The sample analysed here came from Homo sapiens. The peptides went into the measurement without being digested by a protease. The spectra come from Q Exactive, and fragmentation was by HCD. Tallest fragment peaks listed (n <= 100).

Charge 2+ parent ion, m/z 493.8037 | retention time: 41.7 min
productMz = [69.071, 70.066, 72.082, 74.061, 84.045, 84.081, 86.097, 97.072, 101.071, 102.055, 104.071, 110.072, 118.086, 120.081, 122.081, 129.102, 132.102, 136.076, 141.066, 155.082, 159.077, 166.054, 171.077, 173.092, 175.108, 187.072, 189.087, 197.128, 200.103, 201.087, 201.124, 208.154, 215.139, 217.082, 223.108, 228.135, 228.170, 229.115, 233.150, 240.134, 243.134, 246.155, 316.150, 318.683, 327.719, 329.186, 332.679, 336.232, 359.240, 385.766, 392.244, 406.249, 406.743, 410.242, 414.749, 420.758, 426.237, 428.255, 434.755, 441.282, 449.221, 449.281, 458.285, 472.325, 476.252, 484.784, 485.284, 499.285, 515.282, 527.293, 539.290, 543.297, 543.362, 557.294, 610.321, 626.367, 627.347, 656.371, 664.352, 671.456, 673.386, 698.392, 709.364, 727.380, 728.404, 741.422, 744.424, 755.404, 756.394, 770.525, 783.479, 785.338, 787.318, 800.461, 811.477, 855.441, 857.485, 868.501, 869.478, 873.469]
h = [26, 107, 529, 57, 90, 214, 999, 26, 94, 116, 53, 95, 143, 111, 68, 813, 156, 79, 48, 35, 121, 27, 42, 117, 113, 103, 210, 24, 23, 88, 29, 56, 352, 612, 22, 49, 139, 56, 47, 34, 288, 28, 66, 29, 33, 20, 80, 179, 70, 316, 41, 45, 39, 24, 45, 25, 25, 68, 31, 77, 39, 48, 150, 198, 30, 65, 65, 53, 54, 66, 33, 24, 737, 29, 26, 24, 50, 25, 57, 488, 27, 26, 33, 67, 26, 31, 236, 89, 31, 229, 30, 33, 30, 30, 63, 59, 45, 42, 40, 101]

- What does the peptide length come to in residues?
  It has 9 residues.

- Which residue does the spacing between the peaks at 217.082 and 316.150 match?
  Observed difference: 99.068. Matching residue: valine (V). Residue mass: 99.068.

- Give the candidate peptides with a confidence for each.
  SEVKALIRA [99%]

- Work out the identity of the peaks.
  72.08 imm(V), 84.05 imm(E-18), 84.08 imm(K-17), 86.10 imm(L/I), 102.06 imm(E), 189.09 a2, 217.08 b2, 228.17 int. VK, 246.16 y2, 316.15 b3, 327.72 y6-17^2, 336.23 y6^2, 359.24 y3, 385.77 y7^2, 426.24 b4-18, 441.28 y8-18^2, 449.28 b8^2, 472.33 y4, 515.28 b5, 543.36 y5, 671.46 y6, 770.53 y7
Probable co-eluting peptide: KERLGGGLGV [z=2] - 118.09 y1, 175.11 y2, 698.39 b7, 811.48 b8, 857.49 y9, 868.50 b9